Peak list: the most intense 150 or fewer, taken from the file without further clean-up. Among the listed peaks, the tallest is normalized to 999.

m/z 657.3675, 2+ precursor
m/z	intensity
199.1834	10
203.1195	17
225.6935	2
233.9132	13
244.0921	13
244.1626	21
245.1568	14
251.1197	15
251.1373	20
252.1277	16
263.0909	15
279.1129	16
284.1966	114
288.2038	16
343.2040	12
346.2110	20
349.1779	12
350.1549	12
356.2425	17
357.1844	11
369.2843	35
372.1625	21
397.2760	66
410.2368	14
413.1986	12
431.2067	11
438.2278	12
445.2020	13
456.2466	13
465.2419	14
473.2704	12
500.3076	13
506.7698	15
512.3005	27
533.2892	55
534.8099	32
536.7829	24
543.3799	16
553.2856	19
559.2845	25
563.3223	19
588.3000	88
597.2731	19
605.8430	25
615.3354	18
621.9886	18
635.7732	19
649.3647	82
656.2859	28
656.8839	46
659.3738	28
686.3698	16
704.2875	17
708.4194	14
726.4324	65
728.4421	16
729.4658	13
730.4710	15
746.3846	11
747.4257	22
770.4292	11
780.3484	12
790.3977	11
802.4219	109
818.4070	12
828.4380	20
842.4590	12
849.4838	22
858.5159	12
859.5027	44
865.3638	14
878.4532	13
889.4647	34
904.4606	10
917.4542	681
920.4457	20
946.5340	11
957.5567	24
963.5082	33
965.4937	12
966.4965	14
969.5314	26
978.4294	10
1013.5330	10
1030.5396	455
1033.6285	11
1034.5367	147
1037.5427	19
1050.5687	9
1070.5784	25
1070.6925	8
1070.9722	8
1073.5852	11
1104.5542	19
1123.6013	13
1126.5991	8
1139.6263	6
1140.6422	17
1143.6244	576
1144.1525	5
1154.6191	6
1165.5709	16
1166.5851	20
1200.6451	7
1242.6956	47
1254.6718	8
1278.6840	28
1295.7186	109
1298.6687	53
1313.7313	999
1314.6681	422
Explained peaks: y2 at 244.16, y4 at 473.27, y5 at 588.30, y6 at 802.42, y7 at 917.45, y8 at 1030.54, y9 at 1143.62, y10 at 1242.70, b3 at 284.20, b4 at 397.28, b5 at 512.30, b6 at 726.43, b8 at 969.53, b9 at 1070.58, y4-NH3 at 456.25, y8-NH3 at 1013.53, y8-H2O++ at 506.77, y9-NH3 at 1126.60, y9-H2O++ at 563.32, b6-H2O at 708.42, a4 at 369.28, prec at 1313.73, internal-DQ at 244.09
Sequence: AVLIDK(+86.04)DQTPK
Chance of being right: 0.90
PTMs: hydroxyisobutyrylation on K6 | Theoretical neutral mass: 1312.7238 Da | Explained intensity: 61% | Cleavages seen: 9 of 10 | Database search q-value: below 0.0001 | Protein's organism: Mus musculus | Neutral mass: 1312.720 Da | Residues whose order the peaks leave open: P10-K11

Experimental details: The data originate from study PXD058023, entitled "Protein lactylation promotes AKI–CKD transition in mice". Organism(s): Mus musculus. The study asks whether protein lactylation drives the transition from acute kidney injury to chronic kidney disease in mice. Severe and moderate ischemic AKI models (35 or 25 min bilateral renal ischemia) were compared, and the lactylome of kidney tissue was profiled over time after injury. The sample: material: kidney. The digestion used trypsin. Spectra were acquired on timsTOF Pro. These are deconvoluted peaks, so an ion of higher charge, the precursor included, can appear at its 1+ m/z.